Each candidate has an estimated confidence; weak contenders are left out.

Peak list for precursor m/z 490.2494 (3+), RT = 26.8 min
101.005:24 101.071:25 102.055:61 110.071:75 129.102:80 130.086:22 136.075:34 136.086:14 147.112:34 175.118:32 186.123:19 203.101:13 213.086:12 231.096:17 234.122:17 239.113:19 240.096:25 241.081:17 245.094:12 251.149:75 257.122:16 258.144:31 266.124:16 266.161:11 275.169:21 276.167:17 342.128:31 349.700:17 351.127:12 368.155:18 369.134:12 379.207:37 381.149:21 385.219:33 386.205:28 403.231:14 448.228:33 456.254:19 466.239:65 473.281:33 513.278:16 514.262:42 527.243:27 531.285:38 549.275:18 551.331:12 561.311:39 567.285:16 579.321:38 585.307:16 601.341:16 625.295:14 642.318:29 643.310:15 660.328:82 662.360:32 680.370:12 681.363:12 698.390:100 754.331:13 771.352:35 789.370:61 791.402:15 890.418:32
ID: LHQSLTEEQQQK, secure, 99%
Modifications: none
Chemical formula: C61H101N19O23
Intensity explained: 63%
Protein: DUF3549 domain-containing protein (VC_0886, Q9KTL6)
Taxon: Vibrio cholerae
Neutral mass: 1467.726 Da
Residues whose order the peaks leave open: L1-H2
Peak identities:
101.005 24 ?
101.071 25 imm. Q
102.055 61 imm. E
110.071 75 imm. H
129.102 80 y1-H2O
130.086 22 y1-NH3
136.075 34 ?
136.086 14 ?
147.112 34 y1
175.118 32 ?
186.123 19 ?
203.101 13 int. TE-CO
213.086 12 int. TE-H2O
231.096 17 int. TE
234.122 17 ?
239.113 19 ?
240.096 25 ?
241.081 17 ?
245.094 12 ?
251.149 75 b2
257.122 16 int. QQ
258.144 31 y2-NH3
266.124 16 int. HQ
266.161 11 ?
275.169 21 y2
276.167 17 ?
342.128 31 ?
349.700 17 ?
351.127 12 ?
368.155 18 ?
369.134 12 ?
379.207 37 b3
381.149 21 ?
385.219 33 y3-H2O
386.205 28 y3-NH3
403.231 14 y3
448.228 33 b4-H2O
456.254 19 ?
466.239 65 b4
473.281 33 ?
513.278 16 y4-H2O
514.262 42 y4-NH3
527.243 27 ?
531.285 38 y4
549.275 18 ?
551.331 12 a5
561.311 39 b5-H2O
567.285 16 ?
579.321 38 b5
585.307 16 ?
601.341 16 ?
625.295 14 ?
642.318 29 y5-H2O
643.310 15 ?
660.328 82 y5
662.360 32 b6-H2O
680.370 12 b6
681.363 12 ?
698.390 100 ?
754.331 13 ?
771.352 35 ?
789.370 61 y6
791.402 15 b7-H2O
890.418 32 y7

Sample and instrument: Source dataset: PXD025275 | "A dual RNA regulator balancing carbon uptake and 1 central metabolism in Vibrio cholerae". Origin (species): Vibrio cholerae O1 biovar El Tor str. N16961. Sample details: material: cell lysate immunoprecipitate; genotype: wild type with SPA-tagged vcdP over-expression plasmid; treatment: anti-FLAG pull-down; medium: LB; time: mid-log phase. The protease used was trypsin. Spectra from Q Exactive Plus, fragmentation method HCD.